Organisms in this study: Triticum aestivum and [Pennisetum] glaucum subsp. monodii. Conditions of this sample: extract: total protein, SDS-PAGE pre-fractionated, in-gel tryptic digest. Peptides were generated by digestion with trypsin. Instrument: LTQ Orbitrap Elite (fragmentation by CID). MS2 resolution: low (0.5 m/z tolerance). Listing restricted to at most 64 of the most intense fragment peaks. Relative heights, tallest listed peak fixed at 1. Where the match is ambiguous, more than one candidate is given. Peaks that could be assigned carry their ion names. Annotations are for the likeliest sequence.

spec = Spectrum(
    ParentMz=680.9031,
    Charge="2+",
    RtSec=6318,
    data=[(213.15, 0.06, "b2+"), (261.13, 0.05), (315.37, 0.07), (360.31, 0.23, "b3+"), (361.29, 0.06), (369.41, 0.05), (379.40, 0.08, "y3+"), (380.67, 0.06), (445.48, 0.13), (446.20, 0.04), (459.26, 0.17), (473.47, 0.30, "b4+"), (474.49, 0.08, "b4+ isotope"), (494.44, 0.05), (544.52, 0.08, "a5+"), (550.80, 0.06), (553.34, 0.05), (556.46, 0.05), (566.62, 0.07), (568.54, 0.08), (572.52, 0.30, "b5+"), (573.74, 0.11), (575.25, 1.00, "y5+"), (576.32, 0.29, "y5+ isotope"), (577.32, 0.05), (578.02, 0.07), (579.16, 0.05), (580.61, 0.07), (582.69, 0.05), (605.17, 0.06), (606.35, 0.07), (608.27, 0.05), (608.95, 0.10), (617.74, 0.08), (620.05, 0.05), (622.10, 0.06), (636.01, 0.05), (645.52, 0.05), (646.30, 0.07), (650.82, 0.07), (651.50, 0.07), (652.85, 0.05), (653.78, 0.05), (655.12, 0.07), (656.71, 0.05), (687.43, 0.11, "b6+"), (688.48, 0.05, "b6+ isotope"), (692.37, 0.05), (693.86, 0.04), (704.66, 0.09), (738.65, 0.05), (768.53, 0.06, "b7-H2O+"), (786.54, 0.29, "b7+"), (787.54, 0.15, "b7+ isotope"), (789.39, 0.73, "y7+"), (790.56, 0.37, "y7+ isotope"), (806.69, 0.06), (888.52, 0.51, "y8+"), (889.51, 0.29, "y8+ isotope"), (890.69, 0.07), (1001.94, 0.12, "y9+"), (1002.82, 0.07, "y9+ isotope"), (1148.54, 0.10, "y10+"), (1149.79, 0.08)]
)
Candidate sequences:
1) VIFLVDVPVFGR, probability 99%
Modified residues: none; Chemical formula: C67H105N15O15; Theoretical neutral mass: 1359.7915 Da; Precursor mass error: +0.1 ppm; Bonds covered: 7 of 11; Precursor neutral mass: 1359.792 Da